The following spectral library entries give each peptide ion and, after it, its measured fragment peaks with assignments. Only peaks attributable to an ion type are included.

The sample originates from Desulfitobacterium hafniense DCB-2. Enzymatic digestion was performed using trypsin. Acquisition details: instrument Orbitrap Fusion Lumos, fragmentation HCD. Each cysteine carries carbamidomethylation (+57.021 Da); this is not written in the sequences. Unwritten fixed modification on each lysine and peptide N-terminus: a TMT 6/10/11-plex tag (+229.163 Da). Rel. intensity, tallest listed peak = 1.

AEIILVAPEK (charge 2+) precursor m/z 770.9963
(199.182, 0.03) internal-II-CO, (227.177, 0.05) internal-II, (230.172, 0.56) intact tag, (243.136, 0.03) internal-EI, (273.215, 0.12) a1,
(301.210, 0.22) b1, (356.221, 0.04) internal-EII, (376.279, 0.36) y1, (402.259, 0.20) a2, (430.254, 0.89) b2,
(505.323, 0.06) y2, (515.344, 0.23) a3, (543.339, 0.79) b3, (602.376, 1.00) y3, (628.428, 0.10) a4,
(656.424, 0.85) b4, (673.414, 0.64) y4, (761.990, 0.02) parent-H2O++, (840.582, 0.04) a6, (868.577, 0.44) b6,
(885.568, 0.26) y6, (939.615, 0.26) b7, (998.652, 0.17) y7, (1111.737, 0.06) y8, (1240.779, 0.04) y9
Match probability: 0.99

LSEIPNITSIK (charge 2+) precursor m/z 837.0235
(212.105, 0.16) internal-PN, (230.172, 0.71) intact tag, (315.262, 0.16) a1, (325.190, 0.08) internal-IPN, (343.257, 0.22) b1,
(376.279, 0.28) y1, (402.295, 0.04) a2, (426.239, 0.05) internal-PNIT, (430.290, 0.23) b2, (489.364, 0.09) y2,
(513.269, 0.04) internal-PNITS, (531.339, 0.28) a3, (541.323, 0.07) b3-H2O, (559.334, 1.00) b3, (576.397, 0.18) y3,
(644.423, 0.17) a4, (672.419, 0.39) b4, (677.445, 0.18) y4, (790.530, 0.07) y5, (883.514, 0.15) b6,
(904.574, 0.05) y6, (996.600, 0.05) b7, (1001.626, 0.59) y7, (1097.646, 0.04) b8, (1114.715, 0.08) y8,
(1166.670, 0.04) b9-H2O, (1330.785, 0.10) y10
Match probability: 0.99